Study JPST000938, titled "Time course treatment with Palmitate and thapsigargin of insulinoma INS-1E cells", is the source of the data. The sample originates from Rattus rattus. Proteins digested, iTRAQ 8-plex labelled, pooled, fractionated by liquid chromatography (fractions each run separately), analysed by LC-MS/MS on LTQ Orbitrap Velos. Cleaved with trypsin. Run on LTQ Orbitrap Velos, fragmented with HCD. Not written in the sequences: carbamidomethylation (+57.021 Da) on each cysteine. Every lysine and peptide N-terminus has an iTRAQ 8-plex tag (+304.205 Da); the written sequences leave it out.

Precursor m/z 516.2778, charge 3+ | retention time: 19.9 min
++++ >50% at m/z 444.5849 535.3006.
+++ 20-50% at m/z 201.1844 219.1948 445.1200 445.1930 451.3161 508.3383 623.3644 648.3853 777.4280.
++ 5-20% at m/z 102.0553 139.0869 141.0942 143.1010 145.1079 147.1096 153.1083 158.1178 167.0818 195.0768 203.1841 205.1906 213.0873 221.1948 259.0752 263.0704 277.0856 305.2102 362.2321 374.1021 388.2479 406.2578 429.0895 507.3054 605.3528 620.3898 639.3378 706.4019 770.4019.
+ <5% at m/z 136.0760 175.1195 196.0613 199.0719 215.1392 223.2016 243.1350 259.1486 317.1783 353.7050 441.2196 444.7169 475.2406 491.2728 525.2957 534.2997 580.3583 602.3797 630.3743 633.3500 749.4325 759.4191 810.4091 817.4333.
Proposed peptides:
#1 TEIEM[Oxidation]DGK: 99%
Mods: oxidation on M5 | Molecular formula: C51[13C]14H111N15[15N]2O23S | Calculated monoisotopic mass: 1545.8170 Da | Precursor mass error: -3.5 ppm | Share of listed intensity explained: 51% | Protein: Sodium/calcium exchanger 1 (Slc8a1, Q01728) | Protein positions: 284-291
Annotation: y1 (451.3161); y2 (508.3383); y3 (623.3644); y4 (770.4019); b1 (406.2578); b2 (535.3006); b3 (648.3853); b4 (777.4280); y3-H2O (605.3528); y4-CH4SO (706.4019); y5-H2O++ (441.2196); b3-H2O (630.3743); b4-H2O (759.4191); a2 (507.3054); a3 (620.3898); a4 (749.4325); internal EI-CO (215.1392); internal EI (243.1350); internal EM[Oxidation]-H2O (259.0752); internal M[Oxidation]D (263.0704); internal EM[Oxidation] (277.0856); immonium E (102.0553); tag ion (305.2102)